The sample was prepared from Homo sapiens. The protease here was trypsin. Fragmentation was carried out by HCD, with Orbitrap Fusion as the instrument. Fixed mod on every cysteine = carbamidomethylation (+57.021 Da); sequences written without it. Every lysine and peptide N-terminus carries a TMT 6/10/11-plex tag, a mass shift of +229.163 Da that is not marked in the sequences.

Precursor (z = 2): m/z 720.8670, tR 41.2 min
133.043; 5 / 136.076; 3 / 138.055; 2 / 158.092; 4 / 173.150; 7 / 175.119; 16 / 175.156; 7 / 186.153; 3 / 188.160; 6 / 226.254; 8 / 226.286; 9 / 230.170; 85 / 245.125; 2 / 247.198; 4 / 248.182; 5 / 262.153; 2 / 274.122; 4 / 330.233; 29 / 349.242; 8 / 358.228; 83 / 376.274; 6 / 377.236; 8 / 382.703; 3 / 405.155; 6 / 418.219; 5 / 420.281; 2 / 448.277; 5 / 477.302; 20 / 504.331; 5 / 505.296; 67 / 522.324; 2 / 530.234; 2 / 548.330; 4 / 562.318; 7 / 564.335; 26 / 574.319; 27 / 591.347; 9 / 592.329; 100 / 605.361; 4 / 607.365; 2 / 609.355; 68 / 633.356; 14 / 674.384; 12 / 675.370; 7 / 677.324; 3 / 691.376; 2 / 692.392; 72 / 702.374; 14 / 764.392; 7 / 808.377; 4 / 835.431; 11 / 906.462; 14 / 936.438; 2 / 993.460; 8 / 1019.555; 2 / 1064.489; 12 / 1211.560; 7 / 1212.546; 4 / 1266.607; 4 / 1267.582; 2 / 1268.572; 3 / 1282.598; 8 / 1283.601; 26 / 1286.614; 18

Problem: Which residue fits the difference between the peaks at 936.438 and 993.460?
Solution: Gap of 57.022 observed, consistent with residue mass 57.021 for glycine (G).

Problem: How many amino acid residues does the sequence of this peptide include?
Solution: 11 residues in total.

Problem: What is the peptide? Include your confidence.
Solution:
1) FAGQMAALCSR [high]

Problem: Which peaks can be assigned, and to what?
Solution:
C(cam) immonium: 133.04
y1-NH3: 158.09
y1: 175.12
cleaved tag: 230.17
y2-NH3: 245.13
y2: 262.15
internal-MAA: 274.12
a1: 349.24
b1: 377.24
y3-NH3: 405.16
a2: 420.28
b2: 448.28
a3: 477.30
b3: 505.30
a4: 605.36
b4: 633.36
b5: 764.39
y7: 808.38
b6: 835.43
b7: 906.46
y8: 936.44
y9: 993.46
b8: 1019.56
y10: 1064.49
b10: 1266.61

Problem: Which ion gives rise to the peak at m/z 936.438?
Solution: mz=936.438; ion=y8; description=the last 8 residues (QMAALCSR), charge 1+

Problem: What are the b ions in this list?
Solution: b1, b2, b3, b4, b5, b6, b7, b8 and b10.

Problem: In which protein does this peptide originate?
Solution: Sphingomyelin phosphodiesterase 4 (SMPD4, Q9NXE4), residues 758 to 768.

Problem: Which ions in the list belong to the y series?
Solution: y1, y2, y7, y8, y9 and y10.